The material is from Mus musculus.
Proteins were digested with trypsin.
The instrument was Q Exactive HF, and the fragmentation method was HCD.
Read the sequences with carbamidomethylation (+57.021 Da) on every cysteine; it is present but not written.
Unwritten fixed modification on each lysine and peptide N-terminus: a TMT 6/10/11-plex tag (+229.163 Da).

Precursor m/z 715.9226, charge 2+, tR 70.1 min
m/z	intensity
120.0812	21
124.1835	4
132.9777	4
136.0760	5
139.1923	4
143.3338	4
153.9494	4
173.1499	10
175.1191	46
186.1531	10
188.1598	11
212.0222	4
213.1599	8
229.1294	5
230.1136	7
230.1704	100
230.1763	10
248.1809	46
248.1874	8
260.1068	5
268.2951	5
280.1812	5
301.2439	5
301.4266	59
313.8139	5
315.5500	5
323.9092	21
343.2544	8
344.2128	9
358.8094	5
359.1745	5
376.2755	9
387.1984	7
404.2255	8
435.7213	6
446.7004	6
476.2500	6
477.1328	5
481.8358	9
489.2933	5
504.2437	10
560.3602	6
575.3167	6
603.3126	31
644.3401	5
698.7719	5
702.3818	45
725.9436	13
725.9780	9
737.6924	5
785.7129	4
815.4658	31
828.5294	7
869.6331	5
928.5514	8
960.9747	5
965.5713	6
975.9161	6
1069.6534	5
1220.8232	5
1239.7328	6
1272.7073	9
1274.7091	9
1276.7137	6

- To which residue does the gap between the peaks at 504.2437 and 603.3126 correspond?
  It works out to 99.0689, which fits valine (V) (residue mass 99.0684).

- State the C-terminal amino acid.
  Residue: arginine (R).

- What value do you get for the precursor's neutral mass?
  1429.831 Da, obtained as 2 × (m/z − 1.00728).

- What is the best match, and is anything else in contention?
  1) NCVVLLVTQR: confident

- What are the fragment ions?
  - y1, 175.12
- cleaved tag, 230.17
- b1, 344.21
- internal CVV, 359.17
- y3-NH3, 387.20
- y3, 404.23
- a2, 476.25
- b2, 504.24
- a3, 575.32
- b3, 603.31
- b4, 702.38
- b5, 815.47
- y7, 828.53
- b6, 928.55

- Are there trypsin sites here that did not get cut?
  No.

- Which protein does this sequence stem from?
  Exosome complex component RRP4 (Exosc2, Q8VBV3), residues 239 to 248.

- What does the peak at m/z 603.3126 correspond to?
  m/z 603.3126 = b3; the first 3 residues (NCV), charge 1+.

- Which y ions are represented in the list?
  y1, y3 and y7.